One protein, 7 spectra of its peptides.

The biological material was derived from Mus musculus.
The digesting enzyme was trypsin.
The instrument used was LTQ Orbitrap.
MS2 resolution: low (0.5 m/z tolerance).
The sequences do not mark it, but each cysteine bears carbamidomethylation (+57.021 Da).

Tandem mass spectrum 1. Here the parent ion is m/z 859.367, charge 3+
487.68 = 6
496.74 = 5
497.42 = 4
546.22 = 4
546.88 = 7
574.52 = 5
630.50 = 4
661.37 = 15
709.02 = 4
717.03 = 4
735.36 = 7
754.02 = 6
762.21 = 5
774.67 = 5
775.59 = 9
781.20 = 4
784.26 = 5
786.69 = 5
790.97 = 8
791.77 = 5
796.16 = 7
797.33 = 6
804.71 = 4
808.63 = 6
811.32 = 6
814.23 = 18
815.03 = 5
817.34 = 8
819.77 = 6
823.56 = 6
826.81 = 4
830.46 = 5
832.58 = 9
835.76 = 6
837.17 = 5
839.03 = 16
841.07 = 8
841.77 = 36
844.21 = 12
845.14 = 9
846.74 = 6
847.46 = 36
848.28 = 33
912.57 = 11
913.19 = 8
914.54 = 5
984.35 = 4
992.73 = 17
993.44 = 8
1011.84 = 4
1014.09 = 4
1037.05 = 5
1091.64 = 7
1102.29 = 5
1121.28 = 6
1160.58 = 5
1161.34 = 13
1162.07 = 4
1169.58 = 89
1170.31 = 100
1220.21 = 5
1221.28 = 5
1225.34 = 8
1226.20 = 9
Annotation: 574.52 = y5, 775.59 = y7, 832.58 = y8, 992.73 = y9, 1091.64 = y10, 661.37 = y12++, 790.97 = y15++, 912.57 = y17++, 1121.28 = y21++, 1169.58 = y22++, 1220.21 = y23++
Assignment: HTPNTSDNEGSDTEVCGSNSPSKR
Match probability: 0.99
Runners-up: none in contention

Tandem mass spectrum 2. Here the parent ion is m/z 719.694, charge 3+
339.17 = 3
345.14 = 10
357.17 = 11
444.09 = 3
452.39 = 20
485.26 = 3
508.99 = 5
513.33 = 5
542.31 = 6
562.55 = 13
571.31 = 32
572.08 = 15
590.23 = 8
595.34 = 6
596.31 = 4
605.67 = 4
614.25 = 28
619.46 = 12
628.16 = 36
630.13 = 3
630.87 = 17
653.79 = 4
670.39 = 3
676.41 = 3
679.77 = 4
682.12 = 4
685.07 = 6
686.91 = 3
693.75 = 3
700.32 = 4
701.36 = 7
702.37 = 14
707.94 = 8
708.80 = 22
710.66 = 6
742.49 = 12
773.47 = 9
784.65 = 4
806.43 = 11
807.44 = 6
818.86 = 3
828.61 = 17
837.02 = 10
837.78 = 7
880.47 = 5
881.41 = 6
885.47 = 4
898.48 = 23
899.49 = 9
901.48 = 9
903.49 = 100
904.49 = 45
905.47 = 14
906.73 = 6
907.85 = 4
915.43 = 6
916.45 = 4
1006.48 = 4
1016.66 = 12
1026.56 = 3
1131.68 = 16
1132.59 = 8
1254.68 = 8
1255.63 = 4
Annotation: 345.14 = y3, 590.23 = y6, 806.43 = y8, 903.49 = y9, 452.39 = y9++, 1016.66 = y10, 508.99 = y10++, 1131.68 = y11, 708.80 = y14++, 837.02 = y16++, 357.17 = b4, 485.26 = b5, 742.49 = b7, 898.48 = b9, 1026.56 = b10, 571.31 = b11++, 1254.68 = b12, 628.16 = b12++, 676.41 = b13++, 784.65 = b15++, 701.36 = y7-H2O, 702.37 = y7-NH3, 885.47 = y9-H2O, 339.17 = b4-H2O, 595.34 = b6-H2O, 880.47 = b9-H2O, 881.41 = b9-NH3, 562.55 = b11-H2O++, 807.44 = y8 13C, 899.49 = b9 13C, 904.49 = y9 13C, 1132.59 = y11 13C, 1255.63 = b12 13C
Assignment: [Gln->pyro-Glu]-QSSAKQEGVKDLPSESSAPTK
Match probability: 0.99
Runners-up: none in contention

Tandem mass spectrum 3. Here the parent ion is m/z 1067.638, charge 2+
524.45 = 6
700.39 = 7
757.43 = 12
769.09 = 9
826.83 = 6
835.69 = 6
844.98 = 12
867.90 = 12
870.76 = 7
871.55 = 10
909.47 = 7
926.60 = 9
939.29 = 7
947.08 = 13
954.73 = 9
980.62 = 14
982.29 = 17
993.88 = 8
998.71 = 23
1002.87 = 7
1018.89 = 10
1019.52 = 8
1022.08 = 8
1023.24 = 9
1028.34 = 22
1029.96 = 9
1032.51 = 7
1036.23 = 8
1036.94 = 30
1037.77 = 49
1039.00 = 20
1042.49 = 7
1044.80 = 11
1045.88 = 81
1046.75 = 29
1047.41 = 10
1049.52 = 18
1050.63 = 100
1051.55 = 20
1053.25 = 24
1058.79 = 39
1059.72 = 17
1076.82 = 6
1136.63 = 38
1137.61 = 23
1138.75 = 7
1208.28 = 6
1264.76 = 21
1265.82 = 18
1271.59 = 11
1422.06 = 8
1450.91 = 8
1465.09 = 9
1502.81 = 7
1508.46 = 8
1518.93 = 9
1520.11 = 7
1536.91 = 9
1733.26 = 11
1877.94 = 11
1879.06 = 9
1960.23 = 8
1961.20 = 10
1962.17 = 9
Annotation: 926.60 = y9, 1136.63 = y11, 1264.76 = y12, 1465.09 = y14, 939.29 = y18++, 757.43 = b7, 998.71 = b9, 1536.91 = b15, 769.09 = b15++, 1733.26 = b17, 909.47 = y9-NH3, 1518.93 = b15-H2O, 1058.79 = precursor-H2O++, 1137.61 = y11 13C, 1520.11 = b15-H2O 13C
Assignment: RTPTTLSIKPLGAISPVLNR
Match probability: 0.99
Runners-up: none in contention

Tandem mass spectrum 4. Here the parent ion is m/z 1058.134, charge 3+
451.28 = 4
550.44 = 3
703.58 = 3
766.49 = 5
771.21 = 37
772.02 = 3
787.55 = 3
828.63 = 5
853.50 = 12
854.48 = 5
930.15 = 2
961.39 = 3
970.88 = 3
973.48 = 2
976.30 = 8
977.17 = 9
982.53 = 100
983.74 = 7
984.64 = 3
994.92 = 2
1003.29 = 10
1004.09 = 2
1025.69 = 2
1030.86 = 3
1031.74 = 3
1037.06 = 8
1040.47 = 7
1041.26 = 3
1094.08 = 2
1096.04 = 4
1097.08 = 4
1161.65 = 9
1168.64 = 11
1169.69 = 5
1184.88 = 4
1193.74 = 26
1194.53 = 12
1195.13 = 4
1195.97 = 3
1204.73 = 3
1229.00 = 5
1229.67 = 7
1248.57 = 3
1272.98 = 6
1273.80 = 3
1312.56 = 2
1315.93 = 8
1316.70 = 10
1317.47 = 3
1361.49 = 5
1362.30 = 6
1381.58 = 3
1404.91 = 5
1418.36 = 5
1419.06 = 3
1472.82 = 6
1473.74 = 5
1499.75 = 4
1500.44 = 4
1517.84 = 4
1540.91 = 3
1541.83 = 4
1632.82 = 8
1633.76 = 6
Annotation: 451.28 = y3, 550.44 = y4, 766.49 = y6, 853.50 = y7, 982.53 = y8, 1168.64 = y9, 1540.91 = y12, 771.21 = y12++, 1193.74 = y20++, 1472.82 = y26++, 787.55 = b8, 1517.84 = b15, 1632.82 = b16, 1003.29 = b19++, 1096.04 = b20++, 1418.36 = b26++, 976.30 = y26-H2O+++, 1195.13 = b22-H2O++, 854.48 = y7 13C, 1169.69 = y9 13C, 1633.76 = b16 13C
Assignment: DLPSESSAPTKDSSDDPQM[Oxidation]WESSEVLYR
Match probability: 0.95
Runners-up: none in contention

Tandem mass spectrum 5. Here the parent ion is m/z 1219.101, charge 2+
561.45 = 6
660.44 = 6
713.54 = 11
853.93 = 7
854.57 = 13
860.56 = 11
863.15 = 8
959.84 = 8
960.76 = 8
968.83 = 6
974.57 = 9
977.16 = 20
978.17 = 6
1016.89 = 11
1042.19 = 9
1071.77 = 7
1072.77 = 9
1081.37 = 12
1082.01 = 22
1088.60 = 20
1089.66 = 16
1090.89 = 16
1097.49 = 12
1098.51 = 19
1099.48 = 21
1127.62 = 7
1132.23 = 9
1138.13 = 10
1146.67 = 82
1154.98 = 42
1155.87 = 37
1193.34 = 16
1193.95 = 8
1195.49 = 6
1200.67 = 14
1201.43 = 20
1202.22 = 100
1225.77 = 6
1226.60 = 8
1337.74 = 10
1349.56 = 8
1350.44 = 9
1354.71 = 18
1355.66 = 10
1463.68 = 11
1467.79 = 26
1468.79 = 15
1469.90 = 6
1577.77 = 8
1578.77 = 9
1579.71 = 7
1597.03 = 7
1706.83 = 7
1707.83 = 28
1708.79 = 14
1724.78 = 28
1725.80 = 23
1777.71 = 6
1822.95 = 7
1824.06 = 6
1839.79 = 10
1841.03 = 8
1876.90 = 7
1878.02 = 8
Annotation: 561.45 = y4, 660.44 = y5, 860.56 = y7, 974.57 = y8, 1088.60 = y9, 1225.77 = y10, 1354.71 = y11, 1467.79 = y12, 1724.78 = y14, 863.15 = y14++, 1839.79 = y15, 977.16 = y16++, 1098.51 = y18++, 713.54 = b6, 1349.56 = b11, 1463.68 = b12, 1577.77 = b13, 1876.90 = b16, 1337.74 = y11-NH3, 1578.77 = y13-H2O, 1706.83 = y14-H2O, 1707.83 = y14-NH3, 853.93 = y14-H2O++, 1822.95 = y15-NH3, 1195.49 = b10-NH3, 1089.66 = y9 13C, 1355.66 = y11 13C, 1468.79 = y12 13C, 1708.79 = y14-NH3 13C, 1725.80 = y14 13C, 1824.06 = y15-NH3 13C, 1878.02 = b16 13C
Assignment: LQNEIDQELEHNNSLVREEK
Match probability: 0.99
Runners-up: none in contention

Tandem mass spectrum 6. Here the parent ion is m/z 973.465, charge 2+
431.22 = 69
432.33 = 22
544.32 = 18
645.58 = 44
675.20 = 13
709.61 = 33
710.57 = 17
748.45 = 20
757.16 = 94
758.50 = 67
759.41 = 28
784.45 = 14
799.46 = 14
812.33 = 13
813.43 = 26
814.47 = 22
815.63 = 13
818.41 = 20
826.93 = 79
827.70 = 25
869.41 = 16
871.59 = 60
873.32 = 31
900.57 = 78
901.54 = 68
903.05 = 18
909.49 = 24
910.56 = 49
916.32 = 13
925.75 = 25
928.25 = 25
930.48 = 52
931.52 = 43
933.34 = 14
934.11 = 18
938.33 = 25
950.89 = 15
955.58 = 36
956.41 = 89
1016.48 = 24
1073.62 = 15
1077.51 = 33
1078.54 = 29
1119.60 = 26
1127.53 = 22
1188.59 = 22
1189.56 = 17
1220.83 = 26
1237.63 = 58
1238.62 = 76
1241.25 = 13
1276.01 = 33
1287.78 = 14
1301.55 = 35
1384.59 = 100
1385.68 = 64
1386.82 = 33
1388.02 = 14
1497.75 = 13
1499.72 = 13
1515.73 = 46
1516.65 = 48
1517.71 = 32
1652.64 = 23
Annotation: 431.22 = y3, 544.32 = y4, 645.58 = y5, 758.50 = y6, 930.48 = y8, 1077.51 = y9, 1237.63 = y10, 1384.59 = y11, 757.16 = y12++, 871.59 = y14++, 869.41 = b7, 1016.48 = b8, 1188.59 = b10, 1301.55 = b11, 1515.73 = b13, 1652.64 = b14, 826.93 = b14++, 900.57 = b15++, 1497.75 = b13-H2O, 432.33 = y3 13C, 759.41 = y6 13C, 1189.56 = b10 13C, 1385.68 = y11 13C, 1516.65 = b13 13C
Assignment: GFNDKFCFGDITIHFK
Match probability: 0.99
Runners-up: none in contention

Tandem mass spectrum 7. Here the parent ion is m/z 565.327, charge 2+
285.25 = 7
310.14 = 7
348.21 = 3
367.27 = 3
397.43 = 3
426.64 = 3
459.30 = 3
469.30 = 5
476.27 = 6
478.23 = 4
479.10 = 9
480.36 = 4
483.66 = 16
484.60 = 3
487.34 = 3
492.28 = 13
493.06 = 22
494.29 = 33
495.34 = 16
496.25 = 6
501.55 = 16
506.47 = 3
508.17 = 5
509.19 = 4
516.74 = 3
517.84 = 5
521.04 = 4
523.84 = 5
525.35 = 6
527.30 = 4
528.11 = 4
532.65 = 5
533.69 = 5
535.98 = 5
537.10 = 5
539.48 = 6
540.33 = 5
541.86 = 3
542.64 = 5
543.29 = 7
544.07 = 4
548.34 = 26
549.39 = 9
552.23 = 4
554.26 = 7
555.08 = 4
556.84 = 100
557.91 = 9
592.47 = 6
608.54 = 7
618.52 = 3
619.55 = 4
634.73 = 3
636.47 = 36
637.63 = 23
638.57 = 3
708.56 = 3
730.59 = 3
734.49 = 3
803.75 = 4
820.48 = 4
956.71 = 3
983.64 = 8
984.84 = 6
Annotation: 310.14 = y2, 494.29 = y4, 285.25 = b2, 636.47 = b5, 820.48 = b7, 983.64 = b8, 492.28 = b8++, 476.27 = y4-H2O, 618.52 = b5-H2O, 984.84 = b8 13C
Assignment: RKHTLPSYK
Match probability: 0.99
Runners-up: none in contention

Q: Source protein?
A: PDZ domain-containing protein 8 (Pdzd8, B9EJ80).

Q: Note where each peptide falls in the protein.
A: RKHTLPSYK (280-288), RTPTTLSIKPLGAISPVLNR (518-537), QSSAKQEGVKDLPSESSAPTK (643-663), DLPSESSAPTKDSSDDPQMWESSEVLYR (653-680), GFNDKFCFGDITIHFK (772-787), HTPNTSDNEGSDTEVCGSNSPSKR (963-986), LQNEIDQELEHNNSLVREEK (1036-1055).

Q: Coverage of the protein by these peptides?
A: Coverage: 127 of 1147 residues, 11%.